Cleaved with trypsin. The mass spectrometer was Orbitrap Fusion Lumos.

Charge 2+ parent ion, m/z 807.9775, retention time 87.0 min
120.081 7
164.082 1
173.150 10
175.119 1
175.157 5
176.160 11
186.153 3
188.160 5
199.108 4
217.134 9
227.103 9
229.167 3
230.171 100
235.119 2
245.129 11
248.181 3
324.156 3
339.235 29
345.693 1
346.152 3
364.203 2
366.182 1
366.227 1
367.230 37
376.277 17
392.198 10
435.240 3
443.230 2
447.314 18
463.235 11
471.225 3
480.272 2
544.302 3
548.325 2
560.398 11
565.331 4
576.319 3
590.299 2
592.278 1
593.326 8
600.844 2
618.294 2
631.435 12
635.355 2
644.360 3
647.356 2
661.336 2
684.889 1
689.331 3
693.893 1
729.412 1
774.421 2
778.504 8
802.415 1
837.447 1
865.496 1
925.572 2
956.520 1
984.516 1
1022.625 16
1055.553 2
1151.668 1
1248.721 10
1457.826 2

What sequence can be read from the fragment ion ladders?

With a charge of 2+, the precursor at m/z 807.9775 amounts to 1613.940 Da as a neutral molecule.

y ladder from the C-terminus, baseline water + proton = 19.018:
y1 376.277: +357.259 = K(+229.16)
y2 447.314: +71.037 = A
y3 560.398: +113.084 = L/I
y4 631.435: +71.037 = A
y5 778.504: +147.069 = F
y6 925.572: +147.068 = F
y7 1022.625: +97.053 = P
y8 1151.668: +129.043 = E
y9 1248.721: +97.053 = P
From the last y ion to the whole peptide (MH+): 366.23 = H with the terminal +229.16

b series, read from the N-terminus, beginning at a proton (1.007):
b1 367.230: +366.223 = H with the terminal +229.16
b3 593.326: +226.096 = a gap that may be E + P (this step gives no order)
b5 837.447: +244.121 = a gap that may be F + P, or L/I + M (this step gives no order)
b6 984.516: +147.069 = F
b7 1055.553: +71.037 = A
Gap between the last b ion and the whole peptide (MH+, less water): 541.38 = an open gap

For the matched peptide, (+229.16)-HPEPFFALAK(+229.16), the calculated mass is 1613.934 Da. Telling L from I takes more than these masses.

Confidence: 99%
Fragment ions: {"y1": 376.277, "y2": 447.314, "y3": 560.398, "y4": 631.435, "y5": 778.504, "y6": 925.572, "y7": 1022.625, "y8": 1151.668, "y9": 1248.721, "b1": 367.230, "b3": 593.326, "b5": 837.447, "b6": 984.516, "b7": 1055.553, "a1": 339.235, "a3": 565.331, "a6": 956.520, "internal-PE-CO": 199.108, "internal-PF-CO": 217.134, "internal-PE": 227.103, "internal-PF": 245.129, "internal-PEP": 324.156, "internal-FFA": 366.182, "internal-PFF": 392.198, "internal-PFFA": 463.235, "internal-PEPF": 471.225, "internal-PFFAL": 576.319, "internal-PEPFF": 618.294, "internal-PFFALA": 647.356, "internal-PEPFFA": 689.331, "imm(F)": 120.081, "whole tag": 230.171}